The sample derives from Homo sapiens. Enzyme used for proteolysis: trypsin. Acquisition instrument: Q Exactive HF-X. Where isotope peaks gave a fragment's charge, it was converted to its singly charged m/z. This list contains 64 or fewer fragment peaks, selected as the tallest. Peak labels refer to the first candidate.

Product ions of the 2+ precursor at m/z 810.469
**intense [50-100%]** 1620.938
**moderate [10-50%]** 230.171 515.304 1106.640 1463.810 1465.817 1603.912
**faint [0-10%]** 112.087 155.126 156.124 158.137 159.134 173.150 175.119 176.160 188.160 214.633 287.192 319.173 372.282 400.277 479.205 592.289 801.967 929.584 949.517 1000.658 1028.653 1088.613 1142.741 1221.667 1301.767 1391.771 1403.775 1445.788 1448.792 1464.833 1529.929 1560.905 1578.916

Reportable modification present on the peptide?
Yes, as follows: a TMT 6/10/11-plex tag on the N-terminus, a TMT 6/10/11-plex tag on K5 and carbamidomethylation on C8.

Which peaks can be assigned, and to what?
515.304 b(3), 230.171 cleaved tag, 175.119 y(1), 287.192 b(1), 1028.653 b(6), 400.277 b(2), 1088.613 y(8)-NH3, 372.282 a(2), 319.173 y(3), 479.205 y(4), 1301.767 b(8), 929.584 b(5), 1000.658 a(6), 112.087 imm. R-NH3, 592.289 y(5)

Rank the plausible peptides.
[TMT6plex]-GLDGK[TMT6plex]VIC[Carbamidomethyl]GSR - 0.99

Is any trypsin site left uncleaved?
1, located after K5.